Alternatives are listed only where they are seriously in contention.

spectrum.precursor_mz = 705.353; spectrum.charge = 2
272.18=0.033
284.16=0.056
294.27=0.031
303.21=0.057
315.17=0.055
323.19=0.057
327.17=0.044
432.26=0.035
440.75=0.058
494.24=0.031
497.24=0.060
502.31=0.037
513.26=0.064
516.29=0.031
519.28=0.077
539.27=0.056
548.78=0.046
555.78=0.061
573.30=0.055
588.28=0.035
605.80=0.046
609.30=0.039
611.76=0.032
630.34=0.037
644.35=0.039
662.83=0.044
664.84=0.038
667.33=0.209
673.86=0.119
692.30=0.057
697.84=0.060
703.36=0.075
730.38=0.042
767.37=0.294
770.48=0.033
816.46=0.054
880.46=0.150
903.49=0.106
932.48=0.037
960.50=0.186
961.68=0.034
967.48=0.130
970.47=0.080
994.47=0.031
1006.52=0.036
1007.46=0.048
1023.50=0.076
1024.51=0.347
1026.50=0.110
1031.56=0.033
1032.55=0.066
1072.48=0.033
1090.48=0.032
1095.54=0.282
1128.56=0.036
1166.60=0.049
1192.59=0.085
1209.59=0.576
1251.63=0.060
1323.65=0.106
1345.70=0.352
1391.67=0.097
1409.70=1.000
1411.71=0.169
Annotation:
y2: 303.21
b3: 315.17
y3: 432.26
y4: 519.28
y10-H2O²⁺: 539.27
b12-H2O²⁺: 609.30
y6: 767.37
y7-CH4SO: 816.46
y7: 880.46
y8-CH4SO: 903.49
y8: 967.48
y9: 1024.51
b11-NH3: 1090.48
y10: 1095.54
y11: 1209.59
precursor: 1409.70
Likeliest peptide: SLNAGSLTM[Oxidation]SEKR, probability 99%
Elemental formula: C56H100N18O22S | Matched intensity: 50% | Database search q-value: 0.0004 | Source protein: UTP--glucose-1-phosphate uridylyltransferase (UGP2, Q16851) | Location: 410-422 | Protein's organism: Homo sapiens

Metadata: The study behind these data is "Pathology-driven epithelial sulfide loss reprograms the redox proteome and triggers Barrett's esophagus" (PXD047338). Material from Homo sapiens was analysed. Conditions of this sample: material: esophageal biopsy. For digestion, trypsin was used. Tandem mass spectra were obtained on timsTOF Pro 2.